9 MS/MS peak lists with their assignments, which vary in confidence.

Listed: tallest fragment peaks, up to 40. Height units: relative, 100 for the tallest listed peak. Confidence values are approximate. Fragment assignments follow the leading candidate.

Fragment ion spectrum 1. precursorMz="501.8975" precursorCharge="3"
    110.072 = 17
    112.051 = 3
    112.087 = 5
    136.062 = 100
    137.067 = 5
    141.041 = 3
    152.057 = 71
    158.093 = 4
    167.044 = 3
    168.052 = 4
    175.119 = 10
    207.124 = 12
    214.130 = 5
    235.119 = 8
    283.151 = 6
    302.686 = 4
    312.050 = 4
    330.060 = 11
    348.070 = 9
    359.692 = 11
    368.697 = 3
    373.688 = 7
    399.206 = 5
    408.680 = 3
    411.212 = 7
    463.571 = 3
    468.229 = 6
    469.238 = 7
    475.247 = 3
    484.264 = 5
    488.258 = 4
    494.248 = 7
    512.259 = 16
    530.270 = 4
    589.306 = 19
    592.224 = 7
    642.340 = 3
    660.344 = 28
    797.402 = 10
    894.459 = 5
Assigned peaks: 175.119 = y1 | 488.258 = y4 | 589.306 = y5 | 660.344 = y6 | 797.402 = y7 | 399.206 = y7^2+ | 894.459 = y8 | 214.130 = b2 | 158.093 = y1-NH3 | 283.151 = b3-H3PO4 | 411.212 = b4-H3PO4 | 512.259 = b5-H3PO4 | 592.224 = b5-H2O | 373.688 = b7-H3PO4^2+ | 469.238 = p-H3PO4^3+ | 110.072 = immonium H | 112.087 = immonium R-NH3
Rank 1: RGS(+79.97)QTPHATQNAR
Assignment confidence: 95%
Matched intensity: 36%; Species: Neurospora crassa; Order taken from the database: R1-G2, S3-T5, Q10-A12

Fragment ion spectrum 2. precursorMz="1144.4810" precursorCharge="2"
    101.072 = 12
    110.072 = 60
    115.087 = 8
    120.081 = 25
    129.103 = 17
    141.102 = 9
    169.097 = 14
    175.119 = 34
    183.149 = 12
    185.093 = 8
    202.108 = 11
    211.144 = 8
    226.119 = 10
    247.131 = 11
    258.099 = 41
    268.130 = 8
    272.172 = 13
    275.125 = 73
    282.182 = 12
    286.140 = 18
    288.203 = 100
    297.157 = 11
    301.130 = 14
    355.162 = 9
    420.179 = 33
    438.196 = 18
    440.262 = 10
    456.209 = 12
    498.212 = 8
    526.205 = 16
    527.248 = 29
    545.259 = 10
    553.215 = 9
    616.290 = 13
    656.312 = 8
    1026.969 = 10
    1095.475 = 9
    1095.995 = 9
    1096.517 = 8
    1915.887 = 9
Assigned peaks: 175.119 = y1 | 288.203 = y2 | 275.125 = b2 | 553.215 = b4 | 1026.969 = y18-H3PO4^2+ | 420.179 = b3-H2O | 247.131 = a2 | 286.140 = internal GID | 301.130 = internal HY | 110.072 = immonium H
Rank 1: HHYDYSDEES(+79.97)LASTGIDIR
Assignment confidence: 30%
Lower-ranked matches: HHYDYS(+79.97)DEESLASTGIDIR, 25%; HHYDYSDEESLAS(+79.97)TGIDIR, 20%; HHYDYSDEESLAST(+79.97)GIDIR, 10%
The site of the modification is ambiguous.
Species: Neurospora crassa

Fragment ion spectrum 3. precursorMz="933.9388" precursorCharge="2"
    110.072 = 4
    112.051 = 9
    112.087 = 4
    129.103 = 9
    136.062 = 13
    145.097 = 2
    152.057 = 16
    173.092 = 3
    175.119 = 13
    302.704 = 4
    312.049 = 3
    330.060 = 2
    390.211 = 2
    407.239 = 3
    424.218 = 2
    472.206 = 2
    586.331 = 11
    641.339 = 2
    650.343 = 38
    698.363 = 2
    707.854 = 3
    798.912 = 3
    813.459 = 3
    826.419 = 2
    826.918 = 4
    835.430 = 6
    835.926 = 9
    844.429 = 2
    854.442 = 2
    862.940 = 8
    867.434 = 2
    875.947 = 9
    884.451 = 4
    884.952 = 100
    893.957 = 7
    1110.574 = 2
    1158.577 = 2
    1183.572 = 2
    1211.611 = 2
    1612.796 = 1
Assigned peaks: 175.119 = y1 | 390.211 = y3 | 586.331 = y5 | 650.343 = y12^2+ | 707.854 = y13^2+ | 173.092 = b2 | 1110.574 = y10-NH3 | 1211.611 = y11-NH3 | 641.339 = y12-H2O^2+ | 798.912 = y15-H3PO4^2+ | 1183.572 = b12-H3PO4 | 145.097 = a2 | 884.952 = p-H3PO4^2+ | 112.087 = immonium R-NH3
Rank 1: TAIS(+79.97)DATGQEARPVSQR
Assignment confidence: 90%
Matched intensity: 59%; Species: Neurospora crassa; Order taken from the database: T1-A2, I3-S4, A6-R12, P13-V14, S15-Q16

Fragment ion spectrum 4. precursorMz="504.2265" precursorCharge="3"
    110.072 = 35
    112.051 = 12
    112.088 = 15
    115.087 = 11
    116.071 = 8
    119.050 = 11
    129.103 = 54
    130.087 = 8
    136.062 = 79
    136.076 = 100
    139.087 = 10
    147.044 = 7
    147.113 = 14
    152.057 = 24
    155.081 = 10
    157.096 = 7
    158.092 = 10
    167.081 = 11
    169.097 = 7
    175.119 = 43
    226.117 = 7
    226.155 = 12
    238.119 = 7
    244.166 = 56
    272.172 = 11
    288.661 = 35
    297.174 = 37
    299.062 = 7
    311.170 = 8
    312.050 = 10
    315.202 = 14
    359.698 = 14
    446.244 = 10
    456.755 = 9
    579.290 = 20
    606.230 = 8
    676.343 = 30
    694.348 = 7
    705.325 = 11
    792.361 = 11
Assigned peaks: 147.113 = y1 | 244.166 = y2 | 315.202 = y3 | 446.244 = y4 | 705.325 = y7 | 792.361 = y8 | 129.103 = y1-H2O | 130.087 = y1-NH3 | 226.155 = y2-H2O | 311.170 = b7-H3PO4^2+
Rank 1: KTGPAS(+79.97)PSGSDMAPK
Assignment confidence: 80%

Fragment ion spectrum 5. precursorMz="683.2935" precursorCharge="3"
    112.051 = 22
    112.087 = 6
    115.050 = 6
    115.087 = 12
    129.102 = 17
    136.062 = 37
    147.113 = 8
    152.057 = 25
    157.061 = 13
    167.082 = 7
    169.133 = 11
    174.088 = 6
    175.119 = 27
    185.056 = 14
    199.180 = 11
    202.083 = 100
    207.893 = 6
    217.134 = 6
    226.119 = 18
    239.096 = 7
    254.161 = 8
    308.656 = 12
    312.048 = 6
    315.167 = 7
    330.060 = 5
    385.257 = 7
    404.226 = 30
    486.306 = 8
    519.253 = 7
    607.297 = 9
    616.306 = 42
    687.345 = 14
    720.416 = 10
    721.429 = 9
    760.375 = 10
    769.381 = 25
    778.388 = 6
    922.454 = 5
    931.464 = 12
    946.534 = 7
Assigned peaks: 175.119 = y1 | 404.226 = y3 | 519.253 = y4 | 616.306 = y5 | 308.656 = y5^2+ | 687.345 = y6 | 931.464 = y8 | 202.083 = b2 | 315.167 = b3 | 185.056 = b2-NH3 | 174.088 = a2 | 226.119 = internal PQ | 112.087 = immonium R-NH3
Rank 1: SNLPQRSS(+79.97)S(+79.97)PFAPDTQR
Assignment confidence: 50%
Lower-ranked matches: SNLPQRS(+79.97)SS(+79.97)PFAPDTQR, 40%; SNLPQRS(+79.97)S(+79.97)SPFAPDTQR, 5%
The site of the modification is ambiguous.
Species: Neurospora crassa

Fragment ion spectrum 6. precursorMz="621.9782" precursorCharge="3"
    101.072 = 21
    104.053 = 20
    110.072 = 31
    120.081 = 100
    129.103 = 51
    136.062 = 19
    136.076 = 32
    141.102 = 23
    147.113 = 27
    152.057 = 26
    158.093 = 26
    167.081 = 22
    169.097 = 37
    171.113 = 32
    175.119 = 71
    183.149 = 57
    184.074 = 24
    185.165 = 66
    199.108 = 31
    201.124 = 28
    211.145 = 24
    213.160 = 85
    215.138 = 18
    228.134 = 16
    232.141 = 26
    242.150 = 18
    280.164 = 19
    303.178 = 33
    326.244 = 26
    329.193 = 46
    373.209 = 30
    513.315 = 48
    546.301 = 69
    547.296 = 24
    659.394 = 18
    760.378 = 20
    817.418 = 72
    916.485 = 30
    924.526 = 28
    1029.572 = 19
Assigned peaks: 175.119 = y1 | 232.141 = y2 | 546.301 = y5 | 199.108 = b2 | 158.093 = y1-NH3 | 924.526 = y9-H3PO4 | 171.113 = a2
Rank 1: TPLSSADGLVS(+79.97)PISLNGR
Assignment confidence: 90%
Matched intensity: 20%; Species: Neurospora crassa; Order taken from the database: T1-P2, L3-I13, S14-N16

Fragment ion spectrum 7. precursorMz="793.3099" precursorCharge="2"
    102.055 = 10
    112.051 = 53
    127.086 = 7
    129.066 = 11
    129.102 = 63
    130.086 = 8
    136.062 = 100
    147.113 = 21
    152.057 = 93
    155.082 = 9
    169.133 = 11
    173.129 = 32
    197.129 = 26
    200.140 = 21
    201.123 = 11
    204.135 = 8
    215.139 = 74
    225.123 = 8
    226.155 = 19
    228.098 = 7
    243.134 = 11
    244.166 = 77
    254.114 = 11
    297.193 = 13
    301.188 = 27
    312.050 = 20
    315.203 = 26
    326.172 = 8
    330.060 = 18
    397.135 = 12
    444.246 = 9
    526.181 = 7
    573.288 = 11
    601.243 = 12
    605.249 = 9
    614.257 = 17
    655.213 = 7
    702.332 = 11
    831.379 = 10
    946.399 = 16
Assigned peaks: 147.113 = y1 | 244.166 = y2 | 315.203 = y3 | 444.246 = y4 | 573.288 = y5 | 702.332 = y6 | 831.379 = y7 | 946.399 = y8 | 243.134 = b2 | 129.102 = y1-H2O | 130.086 = y1-NH3 | 226.155 = y2-H2O | 297.193 = y3-H2O | 225.123 = b2-H2O | 326.172 = b3-H3PO4 | 102.055 = a1 | 215.139 = a2
Rank 1: EIT(+79.97)SEDEEEEAPK
Assignment confidence: 55%
Lower-ranked matches: EITS(+79.97)EDEEEEAPK, 45%
The site of the modification is ambiguous.
Species: Neurospora crassa

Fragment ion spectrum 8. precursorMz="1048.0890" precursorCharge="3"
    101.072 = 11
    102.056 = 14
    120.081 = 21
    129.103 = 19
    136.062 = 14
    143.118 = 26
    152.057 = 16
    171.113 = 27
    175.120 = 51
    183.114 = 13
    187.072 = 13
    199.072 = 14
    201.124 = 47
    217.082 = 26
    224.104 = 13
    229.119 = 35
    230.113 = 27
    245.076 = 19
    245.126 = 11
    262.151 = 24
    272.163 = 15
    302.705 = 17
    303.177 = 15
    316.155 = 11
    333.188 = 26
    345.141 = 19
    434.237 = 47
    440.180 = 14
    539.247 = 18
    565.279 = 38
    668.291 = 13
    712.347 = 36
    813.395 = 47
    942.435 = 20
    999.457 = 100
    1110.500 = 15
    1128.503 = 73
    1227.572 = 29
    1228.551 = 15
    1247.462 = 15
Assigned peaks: 175.120 = y1 | 262.151 = y2 | 333.188 = y3 | 434.237 = y4 | 565.279 = y5 | 712.347 = y6 | 813.395 = y7 | 942.435 = y8 | 999.457 = y9 | 1128.503 = y10 | 1227.572 = y11 | 171.113 = b2 | 272.163 = b3 | 1247.462 = b11 | 245.126 = y2-NH3 | 1110.500 = y10-H2O | 143.118 = a2 | 187.072 = internal EG | 201.124 = internal DI-CO | 217.082 = internal DE-CO | 229.119 = internal DI | 230.113 = internal TQ | 245.076 = internal DE | 345.141 = internal TQD | 101.072 = immonium Q | 102.056 = immonium E | 120.081 = immonium F
Rank 1: GLTQDEEDEDDITSAS(+79.97)EVEGETFMTASR
Assignment confidence: 40%
Lower-ranked matches: GLTQDEEDEDDITS(+79.97)ASEVEGETFMTASR, 40%; GLTQDEEDEDDIT(+79.97)SASEVEGETFMTASR, 15%
The site of the modification is ambiguous.
Species: Neurospora crassa

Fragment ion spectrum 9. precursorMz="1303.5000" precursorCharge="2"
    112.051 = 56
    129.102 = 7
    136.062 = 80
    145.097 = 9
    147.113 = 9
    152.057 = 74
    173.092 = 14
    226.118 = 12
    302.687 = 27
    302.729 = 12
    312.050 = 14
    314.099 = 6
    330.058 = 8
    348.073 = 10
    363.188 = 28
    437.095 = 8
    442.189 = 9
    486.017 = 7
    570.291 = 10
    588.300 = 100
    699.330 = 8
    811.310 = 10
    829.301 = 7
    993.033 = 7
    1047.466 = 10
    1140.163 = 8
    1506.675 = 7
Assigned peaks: 147.113 = y1 | 363.188 = y3 | 588.300 = y5 | 1047.466 = y9 | 173.092 = b2 | 129.102 = y1-H2O | 570.291 = y5-H2O | 699.330 = y6-NH3 | 145.097 = a2
Rank 1: TAVS(+79.97)EDEDVEM(+15.99)ADASDEQPQTDK
Assignment confidence: 35%
Lower-ranked matches: TAVSEDEDVEM(+15.99)ADAS(+79.97)DEQPQTDK, 20%
The site of the modification is ambiguous.

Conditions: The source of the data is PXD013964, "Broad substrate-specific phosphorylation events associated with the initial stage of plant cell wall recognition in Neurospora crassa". The sample was obtained from Neurospora crassa. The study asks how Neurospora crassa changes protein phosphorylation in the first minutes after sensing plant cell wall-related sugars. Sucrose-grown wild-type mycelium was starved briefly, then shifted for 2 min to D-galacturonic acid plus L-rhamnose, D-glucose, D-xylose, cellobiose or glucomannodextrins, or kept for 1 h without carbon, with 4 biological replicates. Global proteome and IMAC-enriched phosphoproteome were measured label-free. The sample was digested using trypsin. The instrument was Q Exactive.